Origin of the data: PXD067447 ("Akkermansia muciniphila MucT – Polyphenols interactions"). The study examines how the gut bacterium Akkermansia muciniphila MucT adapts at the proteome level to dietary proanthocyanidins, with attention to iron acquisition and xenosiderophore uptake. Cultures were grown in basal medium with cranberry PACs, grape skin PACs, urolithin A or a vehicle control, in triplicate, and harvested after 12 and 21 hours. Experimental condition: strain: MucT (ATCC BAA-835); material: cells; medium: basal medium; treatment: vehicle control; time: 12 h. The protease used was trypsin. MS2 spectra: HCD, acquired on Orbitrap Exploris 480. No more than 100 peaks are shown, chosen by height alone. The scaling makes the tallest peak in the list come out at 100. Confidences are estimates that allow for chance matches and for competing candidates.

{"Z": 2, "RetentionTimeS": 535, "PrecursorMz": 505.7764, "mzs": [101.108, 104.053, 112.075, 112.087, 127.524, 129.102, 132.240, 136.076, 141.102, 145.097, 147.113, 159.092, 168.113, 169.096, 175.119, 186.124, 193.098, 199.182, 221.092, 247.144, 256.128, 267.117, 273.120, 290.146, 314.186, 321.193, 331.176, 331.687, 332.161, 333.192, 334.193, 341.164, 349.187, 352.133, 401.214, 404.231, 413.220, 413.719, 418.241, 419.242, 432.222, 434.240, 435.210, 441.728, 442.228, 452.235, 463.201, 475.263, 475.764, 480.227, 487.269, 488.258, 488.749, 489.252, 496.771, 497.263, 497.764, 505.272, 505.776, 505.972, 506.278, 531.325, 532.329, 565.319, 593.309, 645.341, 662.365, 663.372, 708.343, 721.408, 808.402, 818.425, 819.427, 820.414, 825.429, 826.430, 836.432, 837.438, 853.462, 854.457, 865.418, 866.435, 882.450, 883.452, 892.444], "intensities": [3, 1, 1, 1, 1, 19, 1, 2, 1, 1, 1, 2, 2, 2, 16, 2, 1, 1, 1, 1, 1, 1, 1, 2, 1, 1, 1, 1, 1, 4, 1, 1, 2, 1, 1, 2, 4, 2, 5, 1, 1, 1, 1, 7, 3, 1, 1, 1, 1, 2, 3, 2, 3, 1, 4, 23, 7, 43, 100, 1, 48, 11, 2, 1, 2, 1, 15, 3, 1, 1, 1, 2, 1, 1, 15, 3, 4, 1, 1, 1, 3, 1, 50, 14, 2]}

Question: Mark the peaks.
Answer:
101.108 → a(1)
104.053 → immonium M
112.087 → immonium R-NH3
136.076 → immonium Y
168.113 → b(2)-H2O
169.096 → b(2)-NH3
175.119 → y(1)
186.124 → b(2)
193.098 → internal-GY-CO
221.092 → internal-GY
273.120 → y(2)-NH3
290.146 → y(2)
321.193 → a(3)
331.176 → b(3)-H2O
331.687 → y(5)++
332.161 → b(3)-NH3
349.187 → b(3)
352.133 → internal-GYM
401.214 → y(3)-NH3
413.220 → y(6)++
413.719 → y(6)++ 13C
418.241 → y(3)
419.242 → y(3) 13C
441.728 → y(7)++
442.228 → y(7)++ 13C
452.235 → a(4)
463.201 → b(4)-NH3
480.227 → b(4)
496.771 → precursor-H2O++
497.263 → precursor-NH3++
497.764 → precursor-NH3++ 13C
505.776 → precursor++
506.278 → precursor++ 13C
531.325 → y(4)
532.329 → y(4) 13C
565.319 → a(5)
593.309 → b(5)
645.341 → y(5)-NH3
662.365 → y(5)
663.372 → y(5) 13C
721.408 → b(6)
808.402 → y(6)-NH3
818.425 → b(7)-H2O
819.427 → b(7)-H2O 13C
825.429 → y(6)
826.430 → y(6) 13C
836.432 → b(7)
837.438 → b(7) 13C
865.418 → y(7)-NH3
882.450 → y(7)
883.452 → y(7) 13C

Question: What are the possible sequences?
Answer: KGYMLKDR (confident, 99%)

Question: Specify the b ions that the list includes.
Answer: b2, b3, b4, b5, b6 and b7.

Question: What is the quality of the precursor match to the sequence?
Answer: The computed m/z is 505.7762; the error is therefore +0.4 ppm.